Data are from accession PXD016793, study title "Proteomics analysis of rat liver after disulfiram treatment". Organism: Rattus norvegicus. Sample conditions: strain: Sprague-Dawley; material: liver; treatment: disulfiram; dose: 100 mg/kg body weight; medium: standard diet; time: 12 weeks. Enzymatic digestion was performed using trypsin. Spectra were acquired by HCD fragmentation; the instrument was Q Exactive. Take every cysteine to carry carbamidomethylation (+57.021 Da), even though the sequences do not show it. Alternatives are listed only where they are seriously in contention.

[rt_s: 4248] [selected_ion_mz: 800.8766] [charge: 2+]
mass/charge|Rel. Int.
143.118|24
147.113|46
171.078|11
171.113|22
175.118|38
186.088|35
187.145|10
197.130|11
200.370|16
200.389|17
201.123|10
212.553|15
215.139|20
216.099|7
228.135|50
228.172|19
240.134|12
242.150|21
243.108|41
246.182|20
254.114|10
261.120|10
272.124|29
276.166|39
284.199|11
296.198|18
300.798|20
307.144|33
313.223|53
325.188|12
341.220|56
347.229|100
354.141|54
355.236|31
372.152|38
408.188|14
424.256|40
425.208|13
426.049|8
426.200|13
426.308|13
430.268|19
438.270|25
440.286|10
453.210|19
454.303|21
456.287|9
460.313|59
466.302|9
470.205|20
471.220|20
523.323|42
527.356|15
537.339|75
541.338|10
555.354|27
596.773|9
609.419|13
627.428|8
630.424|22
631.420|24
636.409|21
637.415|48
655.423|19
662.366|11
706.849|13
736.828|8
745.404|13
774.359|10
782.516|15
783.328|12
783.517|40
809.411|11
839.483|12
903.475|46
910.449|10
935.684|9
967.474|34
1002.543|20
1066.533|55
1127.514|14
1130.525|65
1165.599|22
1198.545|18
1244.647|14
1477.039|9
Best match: EGGQVYGTM[+15.9949]GGM[+15.9949]LIR
Confidence in the match: very likely, 90%
Formula: C66H109N19O23S2
Intensity explained: 21%
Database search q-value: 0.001
From protein: Proteasome subunit beta type-9 (Psmb9, P28077)
Protein positions: 127-141
Species: Rattus norvegicus
Measured neutral mass: 1599.739 Da
What each peak is: y1 at 175.118 | a3 at 216.099 | b4-H2O at 354.141 | b4 at 372.152 | b5-H2O at 453.210 | b5 at 471.220 | y6 at 662.366 | y7-CH4SO at 745.404 | y7 at 809.411 | y9-CH4SO at 903.475 | y8 at 910.449 | y9 at 967.474 | y10-CH4SO at 1066.533 | y10 at 1130.525 | y11-CH4SO at 1165.599